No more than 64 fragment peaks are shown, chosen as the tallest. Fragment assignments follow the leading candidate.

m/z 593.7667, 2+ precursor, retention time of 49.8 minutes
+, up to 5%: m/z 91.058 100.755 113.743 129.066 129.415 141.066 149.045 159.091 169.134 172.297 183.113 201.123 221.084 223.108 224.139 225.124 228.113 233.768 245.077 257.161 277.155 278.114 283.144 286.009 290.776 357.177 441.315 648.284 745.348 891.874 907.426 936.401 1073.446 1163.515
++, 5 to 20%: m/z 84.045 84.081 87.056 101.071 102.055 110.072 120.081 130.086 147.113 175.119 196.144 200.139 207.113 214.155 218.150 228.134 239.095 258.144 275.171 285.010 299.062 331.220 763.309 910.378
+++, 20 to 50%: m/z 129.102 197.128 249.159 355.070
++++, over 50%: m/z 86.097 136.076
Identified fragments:
y1+	147.113
y2+	218.150
y6+	648.284
y7+	763.309
y8+	910.378
y9+	1073.446
b2+	277.155
y1-H2O+	129.102
y1-NH3+	130.086
y2-H2O+	200.139
y2-NH3+	201.123
a2+	249.159
int. DE	245.077
E-H2O immonium	84.045
K-NH3 immonium	84.081
L/I immonium	86.097
E immonium	102.055
F immonium	120.081
Y immonium	136.076
Putative peptide: IYFDEADDAK
Probability correct: 0.99
Mods: none
Calculated mass: 1185.5190 Da
Precursor error: -0.1 ppm
Explained intensity: 61%
Precursor neutral mass: 1185.519 Da
Residues the ladder does not order: E5-D8

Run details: The protease here was trypsin. Instrument used: Q Exactive.